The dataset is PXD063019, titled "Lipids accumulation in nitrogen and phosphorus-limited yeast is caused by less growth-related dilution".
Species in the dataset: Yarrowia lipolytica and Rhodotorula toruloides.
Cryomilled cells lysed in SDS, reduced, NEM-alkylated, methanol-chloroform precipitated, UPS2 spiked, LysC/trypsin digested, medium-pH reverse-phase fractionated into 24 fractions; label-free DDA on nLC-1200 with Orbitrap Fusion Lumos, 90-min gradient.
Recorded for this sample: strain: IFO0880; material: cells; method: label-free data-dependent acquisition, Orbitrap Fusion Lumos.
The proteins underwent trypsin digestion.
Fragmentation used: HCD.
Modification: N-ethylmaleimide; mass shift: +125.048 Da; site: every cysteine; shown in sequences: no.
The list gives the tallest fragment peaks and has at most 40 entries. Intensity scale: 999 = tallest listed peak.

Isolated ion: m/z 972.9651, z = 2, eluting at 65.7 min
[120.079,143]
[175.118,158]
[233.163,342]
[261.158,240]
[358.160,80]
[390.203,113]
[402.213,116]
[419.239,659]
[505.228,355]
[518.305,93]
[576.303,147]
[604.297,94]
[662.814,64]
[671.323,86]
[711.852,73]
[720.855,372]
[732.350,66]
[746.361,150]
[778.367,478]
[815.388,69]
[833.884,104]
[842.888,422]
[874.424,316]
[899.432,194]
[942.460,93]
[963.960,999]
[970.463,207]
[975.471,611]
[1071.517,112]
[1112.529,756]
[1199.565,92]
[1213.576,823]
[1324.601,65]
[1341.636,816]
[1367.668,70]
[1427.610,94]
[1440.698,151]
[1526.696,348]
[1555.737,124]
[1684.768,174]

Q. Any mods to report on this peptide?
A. No, none to report.

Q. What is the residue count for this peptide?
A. Length: 15 residues.

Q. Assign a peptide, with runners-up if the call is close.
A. FLEDVQTHTQCVPFR
How sure: confident
Next best: none in contention

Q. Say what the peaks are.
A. 120.079 = Imm-F, 175.118 = y1, 233.163 = a2, 261.158 = b2, 358.160 = int(LED), 390.203 = b3, 402.213 = y3-NH3, 419.239 = y3, 505.228 = b4, 518.305 = y4, 576.303 = a5, 604.297 = b5, 662.814 = y10-NH3(2+), 671.323 = y10(2+), 711.852 = y11-H2O(2+), 720.855 = y11(2+), 732.350 = b6, 746.361 = y5, 778.367 = y12(2+), 815.388 = b7-H2O, 833.884 = y13-H2O(2+), 842.888 = y13(2+), 874.424 = y6, 899.432 = y14(2+), 942.460 = a8, 963.960 = precursor-H2O(2+), 970.463 = b8, 975.471 = y7, 1071.517 = b9, 1112.529 = y8, 1199.565 = b10, 1213.576 = y9, 1324.601 = y10-NH3, 1341.636 = y10, 1427.610 = b11, 1440.698 = y11, 1526.696 = b12, 1555.737 = y12, 1684.768 = y13

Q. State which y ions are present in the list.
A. y1, y3, y4, y5, y6, y7, y8, y9, y10, y11, y12, y13 and y14.

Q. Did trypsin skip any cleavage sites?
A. Missed cleavages: none.